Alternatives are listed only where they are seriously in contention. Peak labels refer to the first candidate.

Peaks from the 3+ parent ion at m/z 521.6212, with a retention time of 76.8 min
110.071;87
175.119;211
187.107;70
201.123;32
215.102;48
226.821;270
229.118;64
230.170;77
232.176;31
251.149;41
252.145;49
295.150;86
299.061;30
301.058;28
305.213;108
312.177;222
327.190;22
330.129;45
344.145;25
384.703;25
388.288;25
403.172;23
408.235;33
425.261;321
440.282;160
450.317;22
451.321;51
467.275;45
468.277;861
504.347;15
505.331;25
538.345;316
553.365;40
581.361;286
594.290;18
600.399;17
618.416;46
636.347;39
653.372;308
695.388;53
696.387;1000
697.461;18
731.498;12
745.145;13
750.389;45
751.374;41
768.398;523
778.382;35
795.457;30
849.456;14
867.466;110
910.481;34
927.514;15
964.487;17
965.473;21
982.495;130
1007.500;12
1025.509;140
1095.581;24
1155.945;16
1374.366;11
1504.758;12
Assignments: [(175.119, "y1 +R"), (312.177, "y2 +H"), (425.261, "y3 +L"), (538.345, "y4 +L"), (653.372, "y5 +D"), (327.190, "y5++"), (768.398, "y6 +D"), (384.703, "y6++"), (867.466, "y7 +V"), (982.495, "y8 +D"), (1095.581, "y9 +I"), (468.277, "b1 +(+304.21)-Y"), (581.361, "b2 +I"), (696.387, "b3 +D"), (795.457, "b4 +V"), (910.481, "b5 +D"), (1025.509, "b6 +D"), (295.150, "y2-NH3"), (408.235, "y3-NH3"), (636.347, "y5-NH3"), (750.389, "y6-H2O"), (751.374, "y6-NH3"), (849.456, "y7-H2O"), (964.487, "y8-H2O"), (965.473, "y8-NH3"), (1007.500, "b6-H2O"), (440.282, "a1"), (553.365, "a2"), (187.107, "int(DV-CO)"), (201.123, "int(ID-CO)"), (215.102, "int(DV)"), (229.118, "int(ID)"), (251.149, "int(LH)"), (330.129, "int(DVD)"), (344.145, "int(DDL)"), (110.071, "Imm-H"), (305.213, "whole tag")]
Suggested sequence: (+304.21)-YIDVDDLLHR
Conf.: high
Mods: a TMTpro tag on the N-terminus; Formula: C64[13C]7H112N16[15N]2O21; Error: -0.5 ppm; Matched intensity: 85%; Bonds covered: 9 of 9; Order taken from the database: none

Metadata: Proteolysis was carried out with trypsin. The instrument in this experiment was Orbitrap Fusion Lumos.